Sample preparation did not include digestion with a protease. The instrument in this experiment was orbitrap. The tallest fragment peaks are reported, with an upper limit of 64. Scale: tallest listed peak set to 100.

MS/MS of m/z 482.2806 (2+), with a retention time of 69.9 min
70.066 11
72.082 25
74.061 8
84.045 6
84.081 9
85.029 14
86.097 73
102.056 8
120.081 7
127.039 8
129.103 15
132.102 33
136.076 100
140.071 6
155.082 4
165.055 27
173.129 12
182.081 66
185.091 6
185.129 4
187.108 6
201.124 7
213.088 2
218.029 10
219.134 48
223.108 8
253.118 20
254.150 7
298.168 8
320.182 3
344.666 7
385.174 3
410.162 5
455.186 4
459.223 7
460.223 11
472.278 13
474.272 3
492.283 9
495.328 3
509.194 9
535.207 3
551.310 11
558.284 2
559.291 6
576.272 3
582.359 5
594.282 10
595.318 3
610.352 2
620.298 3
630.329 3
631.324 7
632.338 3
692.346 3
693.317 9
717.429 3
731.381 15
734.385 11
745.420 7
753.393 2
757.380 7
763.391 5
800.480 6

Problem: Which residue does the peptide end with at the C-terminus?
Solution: Leucine or isoleucine, symbol L/I.

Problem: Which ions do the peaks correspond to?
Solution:
136.076,Y immonium
86.097,L/I immonium
219.134,y2+
132.102,y1+
72.082,V immonium
472.278,y5+
70.066,P immonium
84.081,K-NH3 immonium
492.283,b4+
223.108,a2+
745.420,b7+
201.124,y2-H2O+
254.150,int(PGV)
800.480,y8+
187.108,int(VS)
155.082,int(PG)
717.429,a7+
474.272,b4-H2O+

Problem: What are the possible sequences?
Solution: YSKLPGVSL, 98%